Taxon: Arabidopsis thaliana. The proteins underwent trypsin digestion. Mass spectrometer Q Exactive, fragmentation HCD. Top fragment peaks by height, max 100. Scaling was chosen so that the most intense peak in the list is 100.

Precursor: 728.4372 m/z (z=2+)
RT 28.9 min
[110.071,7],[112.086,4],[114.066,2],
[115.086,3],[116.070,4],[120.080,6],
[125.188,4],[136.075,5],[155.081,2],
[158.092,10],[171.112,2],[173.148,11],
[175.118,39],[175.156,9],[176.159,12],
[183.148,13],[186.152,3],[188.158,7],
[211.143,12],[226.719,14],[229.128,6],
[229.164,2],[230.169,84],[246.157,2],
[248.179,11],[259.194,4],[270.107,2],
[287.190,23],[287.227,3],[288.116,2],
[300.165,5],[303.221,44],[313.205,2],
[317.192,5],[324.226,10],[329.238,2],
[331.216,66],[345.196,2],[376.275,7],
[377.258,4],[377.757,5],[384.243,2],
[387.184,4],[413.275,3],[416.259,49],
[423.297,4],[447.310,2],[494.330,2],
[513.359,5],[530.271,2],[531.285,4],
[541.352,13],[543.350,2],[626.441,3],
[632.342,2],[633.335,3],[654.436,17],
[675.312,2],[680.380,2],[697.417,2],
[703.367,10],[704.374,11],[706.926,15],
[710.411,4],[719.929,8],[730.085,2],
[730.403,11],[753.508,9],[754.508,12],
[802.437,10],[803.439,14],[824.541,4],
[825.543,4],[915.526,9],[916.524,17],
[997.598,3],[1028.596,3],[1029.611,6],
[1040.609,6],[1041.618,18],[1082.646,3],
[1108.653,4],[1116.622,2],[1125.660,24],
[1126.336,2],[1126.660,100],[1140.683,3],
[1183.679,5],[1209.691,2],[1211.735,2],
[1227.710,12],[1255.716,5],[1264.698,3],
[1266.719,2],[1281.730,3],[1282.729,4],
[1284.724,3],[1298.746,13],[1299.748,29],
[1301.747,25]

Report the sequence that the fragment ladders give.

The precursor has m/z 728.4372 and charge 2+, which gives a neutral mass of 1454.860 Da.

The y series is read from the C-terminus and starts from water plus a proton (19.018):
y1 175.118: +156.100 = R
y2 246.157: +71.039 = A
y3 317.192: +71.035 = A
y4 416.259: +99.067 = V
y5 531.285: +115.026 = D
y6 632.342: +101.057 = T
y7 703.367: +71.025 = A
y8 802.437: +99.070 = V
y9 915.526: +113.089 = L/I
y10 1028.596: +113.070 = L/I
y11 1125.660: +97.064 = P
From the last y ion to the intact peptide (MH+): 330.21 = T with the terminal +229.16

b ions in order from the N-terminus, measured from a proton (1.007):
b1 331.216: +330.209 = T with the terminal +229.16
b3 541.352: +210.136 = a gap consistent with L/I + P
b4 654.436: +113.084 = L/I
b5 753.508: +99.072 = V
b6 824.541: +71.033 = A
b8 1040.609: +216.068 = a gap consistent with D + T, or E + S

For the matched peptide, [+229.1629]-TPILVATDVAAR, the calculated mass is 1454.866 Da. These steps cannot tell L from I.

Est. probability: 0.99
Annotation: imm R-NH3 (112.086) | y1-NH3+ (158.092) | y1+ (175.118) | y2-NH3+ (229.128) | intact tag (230.169) | y2+ (246.157) | int. ATD-H2O (270.107) | int. ATD (288.116) | y3-NH3+ (300.165) | a1+ (303.221) | y3+ (317.192) | int. PIL (324.226) | b1+ (331.216) | int. VATD (387.184) | y4+ (416.259) | int. PILV (423.297) | int. PILVA (494.330) | a3+ (513.359) | y5+ (531.285) | b3+ (541.352) | a4+ (626.441) | y6+ (632.342) | b4+ (654.436) | y7+ (703.367) | prec-NH3++ (719.929) | b5+ (753.508) | y8+ (802.437) | b6+ (824.541) | b6+ isotope (825.543) | y9+ (915.526) | y10+ (1028.596) | b8+ (1040.609) | y11+ (1125.660)